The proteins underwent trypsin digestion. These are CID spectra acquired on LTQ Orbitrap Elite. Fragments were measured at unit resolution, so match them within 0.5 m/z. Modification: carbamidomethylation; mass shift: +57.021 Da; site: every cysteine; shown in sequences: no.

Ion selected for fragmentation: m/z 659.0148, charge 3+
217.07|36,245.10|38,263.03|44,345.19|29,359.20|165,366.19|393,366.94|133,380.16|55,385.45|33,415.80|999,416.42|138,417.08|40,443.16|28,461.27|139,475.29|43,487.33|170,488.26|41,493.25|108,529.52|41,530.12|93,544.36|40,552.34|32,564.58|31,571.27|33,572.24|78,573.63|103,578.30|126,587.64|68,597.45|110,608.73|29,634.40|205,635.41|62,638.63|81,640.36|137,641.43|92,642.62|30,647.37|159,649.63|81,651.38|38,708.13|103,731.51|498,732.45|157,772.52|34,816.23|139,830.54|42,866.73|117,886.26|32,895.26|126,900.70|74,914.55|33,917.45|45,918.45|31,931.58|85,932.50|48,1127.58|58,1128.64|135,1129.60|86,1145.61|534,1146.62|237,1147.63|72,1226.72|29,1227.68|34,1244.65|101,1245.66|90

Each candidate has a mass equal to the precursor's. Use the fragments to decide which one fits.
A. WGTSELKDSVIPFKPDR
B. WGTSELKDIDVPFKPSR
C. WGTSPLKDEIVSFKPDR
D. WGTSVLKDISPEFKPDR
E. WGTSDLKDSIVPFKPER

Selected: B, WGTSELKDIDVPFKPSR.

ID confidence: 99%
Fragment matches: 245.10 -> y2-NH3, 345.19 -> b3, 359.20 -> y3, 366.19 -> y6^2+, 415.80 -> y7^2+, 487.33 -> y4, 488.26 -> y4 iso1, 530.12 -> y9^2+, 573.63 -> b10^2+, 578.30 -> y15^3+ or y10-H2O^2+, 587.64 -> y10^2+, 634.40 -> y5, 635.41 -> y5 iso1, 651.38 -> y11^2+, 708.13 -> y12^2+, 731.51 -> y6, 732.45 -> y6 iso1, 772.52 -> y13^2+, 816.23 -> y14^2+, 830.54 -> y7, 866.73 -> y15^2+, 895.26 -> y16^2+, 917.45 -> b8, 918.45 -> b8 iso1, 1127.58 -> b10-H2O, 1145.61 -> b10, 1146.62 -> b10 iso1, 1226.72 -> b11-H2O, 1244.65 -> b11, 1245.66 -> b11 iso1